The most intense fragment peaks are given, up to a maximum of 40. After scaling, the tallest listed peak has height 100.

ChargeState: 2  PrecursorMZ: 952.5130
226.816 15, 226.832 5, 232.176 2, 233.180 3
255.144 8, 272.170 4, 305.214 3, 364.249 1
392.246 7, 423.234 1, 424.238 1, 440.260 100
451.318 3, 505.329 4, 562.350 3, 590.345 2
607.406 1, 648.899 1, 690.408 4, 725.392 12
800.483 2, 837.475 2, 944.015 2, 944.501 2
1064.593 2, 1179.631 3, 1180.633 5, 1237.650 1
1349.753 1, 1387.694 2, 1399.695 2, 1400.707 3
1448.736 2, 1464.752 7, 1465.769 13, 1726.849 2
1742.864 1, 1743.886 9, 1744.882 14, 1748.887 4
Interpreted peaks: 272.170 is y2+, 440.260 is y4+, 725.392 is y7+, 1399.695 is y13+, 392.246 is b1+, 505.329 is b2+, 562.350 is b3+, 690.408 is b4+, 837.475 is b5+, 1064.593 is b7+, 1179.631 is b8+, 1464.752 is b11+, 255.144 is y2-NH3+, 423.234 is y4-NH3+, 364.249 is a1+, 305.214 is cleaved tag, 1400.707 is y13+ iso1
Potential peptides:
1) [TMTpro]-SLGQFNLDGIN[Deamidated]PAPR (0.99)
Modifications: a TMTpro tag on the N-terminus and deamidation on N11
Calculated mass: 1903.0124 Da
Explained intensity: 64%
Bond coverage: 9 of 14
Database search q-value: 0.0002
Order not shown by the fragments: N6-L7, G9-N11, P12-A13, P14-R15

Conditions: The proteins underwent trypsin digestion. What were the spectra measured on? Orbitrap Fusion Lumos.